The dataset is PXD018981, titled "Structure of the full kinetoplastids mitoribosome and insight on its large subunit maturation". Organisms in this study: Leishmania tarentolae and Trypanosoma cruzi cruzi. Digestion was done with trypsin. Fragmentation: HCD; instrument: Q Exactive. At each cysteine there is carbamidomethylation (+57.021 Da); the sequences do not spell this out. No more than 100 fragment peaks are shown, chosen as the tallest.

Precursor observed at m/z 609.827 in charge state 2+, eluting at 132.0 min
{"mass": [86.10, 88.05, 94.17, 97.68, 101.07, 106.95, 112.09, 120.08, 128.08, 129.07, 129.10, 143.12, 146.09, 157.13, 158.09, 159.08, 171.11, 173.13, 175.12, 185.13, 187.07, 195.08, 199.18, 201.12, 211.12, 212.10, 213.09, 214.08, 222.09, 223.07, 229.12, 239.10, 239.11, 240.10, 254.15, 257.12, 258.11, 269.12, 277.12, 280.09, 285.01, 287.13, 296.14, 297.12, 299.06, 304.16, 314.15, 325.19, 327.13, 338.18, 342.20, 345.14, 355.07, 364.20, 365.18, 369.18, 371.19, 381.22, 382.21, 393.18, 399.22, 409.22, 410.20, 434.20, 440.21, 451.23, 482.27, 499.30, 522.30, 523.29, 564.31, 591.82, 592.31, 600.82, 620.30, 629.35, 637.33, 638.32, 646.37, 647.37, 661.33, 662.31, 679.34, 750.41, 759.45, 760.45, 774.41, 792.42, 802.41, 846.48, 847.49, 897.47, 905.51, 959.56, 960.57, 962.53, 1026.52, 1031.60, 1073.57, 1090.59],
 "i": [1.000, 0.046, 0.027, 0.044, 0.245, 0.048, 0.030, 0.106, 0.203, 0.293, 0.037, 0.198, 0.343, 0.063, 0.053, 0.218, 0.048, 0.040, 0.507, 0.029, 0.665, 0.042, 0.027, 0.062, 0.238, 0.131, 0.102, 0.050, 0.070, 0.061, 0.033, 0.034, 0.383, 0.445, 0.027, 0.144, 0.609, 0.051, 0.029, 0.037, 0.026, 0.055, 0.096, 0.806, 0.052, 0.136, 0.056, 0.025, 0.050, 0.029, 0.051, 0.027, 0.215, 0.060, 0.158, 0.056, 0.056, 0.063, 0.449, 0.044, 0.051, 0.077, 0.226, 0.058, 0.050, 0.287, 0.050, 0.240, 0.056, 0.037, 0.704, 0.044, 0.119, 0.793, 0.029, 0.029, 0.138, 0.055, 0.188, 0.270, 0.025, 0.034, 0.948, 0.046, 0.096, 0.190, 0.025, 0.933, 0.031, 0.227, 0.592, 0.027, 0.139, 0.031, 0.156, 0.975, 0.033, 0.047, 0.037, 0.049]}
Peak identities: 175.12 -> y(1), 304.16 -> y(2), 451.23 -> y(3), 564.31 -> y(4), 679.34 -> y(5), 792.42 -> y(6), 905.51 -> y(7), 962.53 -> y(8), 1090.59 -> y(9), 257.12 -> b(2), 314.15 -> b(3), 158.09 -> y(1)-NH3, 287.13 -> y(2)-NH3, 434.20 -> y(3)-NH3, 661.33 -> y(5)-H2O, 662.31 -> y(5)-NH3, 774.41 -> y(6)-H2O, 1073.57 -> y(9)-NH3, 239.11 -> b(2)-H2O, 240.10 -> b(2)-NH3, 296.14 -> b(3)-H2O, 297.12 -> b(3)-NH3, 409.22 -> b(4)-H2O, 410.20 -> b(4)-NH3, 522.30 -> b(5)-H2O, 523.29 -> b(5)-NH3, 637.33 -> b(6)-H2O, 750.41 -> b(7)-H2O, 897.47 -> b(8)-H2O, 1026.52 -> b(9)-H2O, 101.07 -> a(1), 600.82 -> parent-H2O 2+, 143.12 -> GL-CO internal, 171.11 -> GL internal, 201.12 -> LD-CO internal, 229.12 -> LD internal, 277.12 -> FE internal, 342.20 -> LLD internal, 399.22 -> GLLD internal, 86.10 -> imm(L/I), 112.09 -> imm(R-NH3), 120.08 -> imm(F)
Sequences that fit:
#1 QQGLLDLFER: 99%
Theoretical neutral mass: 1217.6404 Da; Protein: Mitochondrial RNA binding complex 1 subunit (LtaPh_3327400, A0A640KWS6); Taxon: Leishmania tarentolae; Precursor neutral mass: 1217.639 Da